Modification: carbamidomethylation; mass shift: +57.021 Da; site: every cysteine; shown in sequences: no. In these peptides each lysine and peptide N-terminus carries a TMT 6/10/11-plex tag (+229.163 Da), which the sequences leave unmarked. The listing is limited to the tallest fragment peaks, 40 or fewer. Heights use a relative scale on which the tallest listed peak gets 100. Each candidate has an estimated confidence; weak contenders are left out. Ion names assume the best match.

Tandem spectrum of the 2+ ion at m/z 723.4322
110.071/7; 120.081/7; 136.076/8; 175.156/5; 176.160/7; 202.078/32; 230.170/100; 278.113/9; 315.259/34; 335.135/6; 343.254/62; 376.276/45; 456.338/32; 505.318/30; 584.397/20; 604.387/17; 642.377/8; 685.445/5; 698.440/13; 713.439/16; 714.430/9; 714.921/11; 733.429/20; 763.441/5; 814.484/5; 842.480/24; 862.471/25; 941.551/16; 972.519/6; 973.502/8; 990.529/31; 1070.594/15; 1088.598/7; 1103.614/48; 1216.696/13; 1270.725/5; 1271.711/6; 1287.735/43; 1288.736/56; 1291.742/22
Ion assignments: [(376.28, "y1 +K"), (505.32, "y2 +E"), (604.39, "y3 +V"), (733.43, "y4 +E"), (862.47, "y5 +E"), (990.53, "y6 +Q"), (1103.61, "y7 +I"), (343.25, "b1 +I"), (456.34, "b2 +I"), (584.40, "b3 +Q"), (713.44, "b4 +E"), (842.48, "b5 +E"), (941.55, "b6 +V"), (1070.59, "b7 +E"), (972.52, "y6-H2O"), (973.50, "y6-NH3"), (315.26, "a1"), (685.45, "a4"), (814.48, "a5"), (714.43, "p-H2O²⁺"), (714.92, "p-NH3²⁺"), (230.17, "whole tag")]
Candidate: IIQEEVEK
Match confidence: 99%
Modified residues: only the fixed ones
Mass error: -3.1 ppm
Backbone bonds with an ion: 7 of 7
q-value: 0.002
Neutral mass: 1444.850 Da
Residues whose order the peaks leave open: none

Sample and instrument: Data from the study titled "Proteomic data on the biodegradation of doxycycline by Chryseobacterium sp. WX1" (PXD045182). Organism(s): Chryseobacterium sp. P567. Experimental condition: strain: WX1; material: cells; time: 24 h; medium: doxycycline degradation medium. Proteins were digested with trypsin. Which instrument and fragmentation? Orbitrap Exploris 480 and HCD.